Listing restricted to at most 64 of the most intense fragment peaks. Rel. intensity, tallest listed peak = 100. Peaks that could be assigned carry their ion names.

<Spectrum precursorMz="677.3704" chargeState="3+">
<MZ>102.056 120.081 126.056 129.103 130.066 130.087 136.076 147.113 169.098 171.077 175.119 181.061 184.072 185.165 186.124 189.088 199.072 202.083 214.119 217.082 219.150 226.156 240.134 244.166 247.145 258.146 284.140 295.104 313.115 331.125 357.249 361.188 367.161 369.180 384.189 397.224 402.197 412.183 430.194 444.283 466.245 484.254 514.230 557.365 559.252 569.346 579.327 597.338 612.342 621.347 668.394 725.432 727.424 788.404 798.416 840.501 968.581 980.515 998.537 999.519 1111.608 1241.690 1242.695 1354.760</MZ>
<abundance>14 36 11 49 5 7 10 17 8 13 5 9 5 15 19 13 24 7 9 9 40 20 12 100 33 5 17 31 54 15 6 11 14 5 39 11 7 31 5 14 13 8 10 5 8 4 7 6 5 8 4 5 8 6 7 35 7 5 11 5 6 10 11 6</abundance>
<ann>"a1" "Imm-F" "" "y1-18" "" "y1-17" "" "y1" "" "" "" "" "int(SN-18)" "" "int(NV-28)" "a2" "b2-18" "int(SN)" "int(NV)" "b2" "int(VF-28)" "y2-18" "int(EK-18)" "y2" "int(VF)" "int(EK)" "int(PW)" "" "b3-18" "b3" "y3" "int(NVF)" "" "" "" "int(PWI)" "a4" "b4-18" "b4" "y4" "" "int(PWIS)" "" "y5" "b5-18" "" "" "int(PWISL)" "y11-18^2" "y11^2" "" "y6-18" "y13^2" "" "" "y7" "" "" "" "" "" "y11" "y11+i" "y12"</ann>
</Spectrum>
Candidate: ESNVFVIGSEKPWISLPK (almost certain)
PTMs: none
Molecular formula: C95H148N22O27
Calculated mass: 2029.0884 Da
Matched intensity: 74%
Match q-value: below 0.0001
Protein's organism: Neurospora crassa
Neutral mass: 2029.089 Da

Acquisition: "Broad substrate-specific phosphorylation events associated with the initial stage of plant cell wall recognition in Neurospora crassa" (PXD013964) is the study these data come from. Taxonomy: Neurospora crassa. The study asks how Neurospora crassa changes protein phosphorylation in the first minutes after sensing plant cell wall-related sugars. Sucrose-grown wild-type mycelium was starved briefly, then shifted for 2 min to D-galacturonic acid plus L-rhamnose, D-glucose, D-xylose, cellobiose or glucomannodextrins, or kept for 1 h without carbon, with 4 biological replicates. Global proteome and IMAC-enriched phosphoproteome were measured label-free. Proteins were proteolysed with trypsin. Instrument for these spectra: Q Exactive.